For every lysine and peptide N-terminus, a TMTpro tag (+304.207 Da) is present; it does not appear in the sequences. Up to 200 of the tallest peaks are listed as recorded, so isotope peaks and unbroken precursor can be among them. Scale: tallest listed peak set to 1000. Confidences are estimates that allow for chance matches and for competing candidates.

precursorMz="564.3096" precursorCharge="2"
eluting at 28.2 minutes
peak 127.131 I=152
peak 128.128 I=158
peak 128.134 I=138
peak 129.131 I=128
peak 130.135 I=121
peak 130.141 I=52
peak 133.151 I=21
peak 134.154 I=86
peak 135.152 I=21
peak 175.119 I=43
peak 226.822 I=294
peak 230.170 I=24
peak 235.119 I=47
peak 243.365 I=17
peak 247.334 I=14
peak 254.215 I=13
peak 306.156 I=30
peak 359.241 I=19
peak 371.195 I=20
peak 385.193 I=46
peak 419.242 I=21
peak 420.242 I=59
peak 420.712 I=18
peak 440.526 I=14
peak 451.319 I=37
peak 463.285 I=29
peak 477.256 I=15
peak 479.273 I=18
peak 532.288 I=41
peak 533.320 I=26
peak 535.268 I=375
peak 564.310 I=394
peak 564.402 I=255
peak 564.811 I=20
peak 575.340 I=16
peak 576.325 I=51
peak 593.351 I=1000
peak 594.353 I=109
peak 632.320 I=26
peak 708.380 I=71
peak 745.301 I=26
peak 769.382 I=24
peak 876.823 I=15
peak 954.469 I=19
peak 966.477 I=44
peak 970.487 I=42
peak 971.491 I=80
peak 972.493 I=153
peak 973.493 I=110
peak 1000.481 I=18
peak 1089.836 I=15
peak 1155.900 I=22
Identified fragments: 175.119 -> y(1); 359.241 -> y(3); 593.351 -> y(5); 708.380 -> y(6); 420.242 -> b(1); 535.268 -> b(2); 632.320 -> b(3); 769.382 -> b(4); 385.193 -> b(4)^2+; 420.712 -> b(5)^2+; 477.256 -> b(6)^2+; 479.273 -> y(4)-NH3; 576.325 -> y(5)-NH3; 564.310 -> parent^2+; 235.119 -> int. PH; 306.156 -> int. PHA; 419.242 -> int. PHAL; 127.131 -> tag reporter; 128.128 -> tag reporter; 128.134 -> tag reporter; 129.131 -> tag reporter; 130.135 -> tag reporter; 130.141 -> tag reporter; 133.151 -> tag reporter; 134.154 -> tag reporter; 135.152 -> tag reporter; 564.811 -> parent^2+ iso1; 594.353 -> y(5) iso1
Candidates:
1. DDPHALR | firm, 99%
Formula: C42[13C]7H79N13[15N]2O15 | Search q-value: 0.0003

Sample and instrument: The protease here was trypsin. Instrument = Orbitrap Fusion Lumos.